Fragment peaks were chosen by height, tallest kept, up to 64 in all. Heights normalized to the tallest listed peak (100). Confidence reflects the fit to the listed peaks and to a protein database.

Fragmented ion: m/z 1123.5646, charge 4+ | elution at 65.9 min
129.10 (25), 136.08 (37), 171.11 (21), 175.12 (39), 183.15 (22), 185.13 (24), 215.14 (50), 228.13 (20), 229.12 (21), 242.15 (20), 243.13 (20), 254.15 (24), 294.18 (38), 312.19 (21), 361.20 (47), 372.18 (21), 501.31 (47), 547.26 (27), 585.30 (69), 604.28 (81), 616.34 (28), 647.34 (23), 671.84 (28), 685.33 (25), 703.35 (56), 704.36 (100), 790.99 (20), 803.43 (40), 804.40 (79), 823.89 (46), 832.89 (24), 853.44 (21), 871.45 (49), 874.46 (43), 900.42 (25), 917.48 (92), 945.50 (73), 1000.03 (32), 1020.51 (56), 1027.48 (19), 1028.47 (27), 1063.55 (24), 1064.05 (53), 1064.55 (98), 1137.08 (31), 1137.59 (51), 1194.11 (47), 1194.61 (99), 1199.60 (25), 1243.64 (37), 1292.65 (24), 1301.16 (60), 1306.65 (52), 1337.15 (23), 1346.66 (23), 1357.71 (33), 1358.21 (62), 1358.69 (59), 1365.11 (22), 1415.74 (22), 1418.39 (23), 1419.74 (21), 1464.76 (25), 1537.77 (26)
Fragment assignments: y22²⁺ iso1 = 1194.61, y20²⁺ iso2 = 1064.55, y25²⁺ iso1 = 1358.21, y24²⁺ = 1301.16, y10 = 1020.51, y20²⁺ iso1 = 1064.05, y21²⁺ iso1 = 1137.59, a2 = 215.14, b7 = 871.45, y22²⁺ = 1194.11, y5 = 501.31, b14-H2O²⁺ = 823.89, y1 = 175.12, y23²⁺ = 1243.64, imm. Y = 136.08, y25²⁺ = 1357.71, y21²⁺ = 1137.08, y6 = 616.34, y27²⁺ = 1464.76, y20²⁺ = 1063.55, b34³⁺ = 1292.65, b14²⁺ = 832.89, b3 = 372.18, b7-H2O = 853.44, b2 = 243.13
Suggested sequence: ELEETIRPYDM(+15.99)GITLLDVNFQAARPPEEVKAAFDDAIAAR (probable, 90%)
Elemental formula: C198H312N52O65S; Explained intensity: 43%; Taxon: Escherichia coli; Measured neutral mass: 4490.229 Da; Order not shown by the fragments: E1-L2, E4-R7, P8-I13, Q21-K30, A31-D34, A36-A39

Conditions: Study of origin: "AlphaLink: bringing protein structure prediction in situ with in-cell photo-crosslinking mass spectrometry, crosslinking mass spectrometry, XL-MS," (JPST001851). Derived from Escherichia coli. Escherichia coli K12 cells were grown with the photo-reactive amino acid photo-leucine and UV crosslinked in vivo; the membrane fraction was digested and crosslinked peptides enriched by strong cation exchange and size-exclusion chromatography. The crosslinks serve as distance restraints for AlphaLink, a modified AlphaFold2 that integrates experimental contacts into structure prediction. Experimental condition: run type: fraction series; strain: K12; material: cells; treatment: photo-leucine labelling and in-cell UV crosslinking; dose: 0.75 mM photo-leucine; time: 22 h growth; medium: M9 minimal medium with 0.2% glucose; extract: membrane fraction, crosslinked peptides enriched by SCX and SEC; fraction: SCX18_SEC6. Protease for the digest: trypsin. Which instrument? Orbitrap Fusion Lumos.